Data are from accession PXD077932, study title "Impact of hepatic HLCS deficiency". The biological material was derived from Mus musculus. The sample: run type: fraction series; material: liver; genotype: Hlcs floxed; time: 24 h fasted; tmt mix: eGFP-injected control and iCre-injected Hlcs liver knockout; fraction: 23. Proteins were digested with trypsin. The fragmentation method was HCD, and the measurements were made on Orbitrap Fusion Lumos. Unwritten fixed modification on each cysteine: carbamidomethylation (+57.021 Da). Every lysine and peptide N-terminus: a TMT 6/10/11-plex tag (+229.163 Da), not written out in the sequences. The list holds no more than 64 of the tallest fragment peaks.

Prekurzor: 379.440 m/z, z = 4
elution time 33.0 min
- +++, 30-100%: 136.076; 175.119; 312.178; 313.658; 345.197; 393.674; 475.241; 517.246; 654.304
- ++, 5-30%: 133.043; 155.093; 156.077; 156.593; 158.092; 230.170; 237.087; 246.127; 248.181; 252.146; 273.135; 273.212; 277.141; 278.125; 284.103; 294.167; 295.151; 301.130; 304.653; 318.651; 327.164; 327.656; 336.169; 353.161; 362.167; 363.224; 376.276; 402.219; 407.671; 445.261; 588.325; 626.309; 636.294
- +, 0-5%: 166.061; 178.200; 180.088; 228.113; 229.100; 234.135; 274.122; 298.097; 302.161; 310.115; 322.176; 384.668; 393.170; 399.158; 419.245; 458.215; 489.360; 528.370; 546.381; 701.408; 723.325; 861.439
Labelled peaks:
175.119 → y1
312.178 → y2
156.593 → y2 2+
475.241 → y3
588.325 → y4
701.408 → y5
861.439 → y6
345.197 → b1
402.219 → b2
517.246 → b3
654.304 → b4
327.656 → b4 2+
407.671 → b5 2+
158.092 → y1-NH3
294.167 → y2-H2O
295.151 → y2-NH3
458.215 → y3-NH3
636.294 → b4-H2O
318.651 → b4-H2O 2+
399.158 → b5-NH3 2+
626.309 → a4
246.127 → int(CL-CO)
273.135 → int(YH-CO)
274.122 → int(CL)
298.097 → int(HC)
301.130 → int(YH)
310.115 → int(GDH)
133.043 → Imm-C(cam)
136.076 → Imm-Y
230.170 → cleaved tag
Possible peptides:
- N[Deamidated]GDHCLLYHR [firm]
Modifications: deamidation on N1; Calculated monoisotopic mass: 1513.7299 Da; Intensity explained: 67%; Backbone bonds with an ion: 9 of 9; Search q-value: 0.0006; Species: Mus musculus; Precursor neutral mass: 1513.731 Da